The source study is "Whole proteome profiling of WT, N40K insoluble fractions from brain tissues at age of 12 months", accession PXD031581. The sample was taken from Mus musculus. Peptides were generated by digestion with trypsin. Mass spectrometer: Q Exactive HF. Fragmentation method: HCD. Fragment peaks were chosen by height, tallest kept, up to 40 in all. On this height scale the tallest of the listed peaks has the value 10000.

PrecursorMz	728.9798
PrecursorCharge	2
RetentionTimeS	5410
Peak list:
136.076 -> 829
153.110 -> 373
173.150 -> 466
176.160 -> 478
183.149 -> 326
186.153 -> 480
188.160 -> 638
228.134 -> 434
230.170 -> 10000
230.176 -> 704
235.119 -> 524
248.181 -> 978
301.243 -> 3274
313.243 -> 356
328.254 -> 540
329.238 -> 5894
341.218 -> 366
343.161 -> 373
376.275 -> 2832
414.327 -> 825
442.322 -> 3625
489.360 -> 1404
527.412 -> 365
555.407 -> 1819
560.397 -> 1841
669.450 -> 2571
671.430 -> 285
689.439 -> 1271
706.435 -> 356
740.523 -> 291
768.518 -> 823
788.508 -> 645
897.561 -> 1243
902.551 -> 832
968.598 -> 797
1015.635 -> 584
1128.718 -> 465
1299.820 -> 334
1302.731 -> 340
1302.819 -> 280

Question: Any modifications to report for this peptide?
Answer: Yes. Modification(s): a TMT 6/10/11-plex tag on the N-terminus and a TMT 6/10/11-plex tag on K9.

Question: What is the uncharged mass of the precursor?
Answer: A neutral mass of 1455.945 Da follows from (m/z − 1.00728) × 2.

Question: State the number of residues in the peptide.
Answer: 9 residues long.

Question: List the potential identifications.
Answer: [TMT6plex]-VILNVEALK[TMT6plex] - 0.99

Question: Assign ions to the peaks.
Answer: 228.134 LN internal | 230.170 cleaved tag | 301.243 a1 | 329.238 b1 | 341.218 ILN internal | 343.161 NVE internal | 376.275 y1 | 414.327 a2 | 442.322 b2 | 489.360 y2 | 527.412 a3 | 555.407 b3 | 560.397 y3 | 669.450 b4 | 671.430 y4-H2O | 689.439 y4 | 740.523 a5 | 768.518 b5 | 788.508 y5 | 897.561 b6 | 902.551 y6 | 968.598 b7 | 1015.635 y7 | 1128.718 y8

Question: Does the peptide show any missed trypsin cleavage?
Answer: The peptide contains none.

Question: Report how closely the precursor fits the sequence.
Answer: The calculated m/z comes out at 728.9788, for an error of +1.4 ppm.

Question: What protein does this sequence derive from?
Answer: DENN domain-containing protein 10 (Dennd10, Q9D8N2), residues 325 to 333.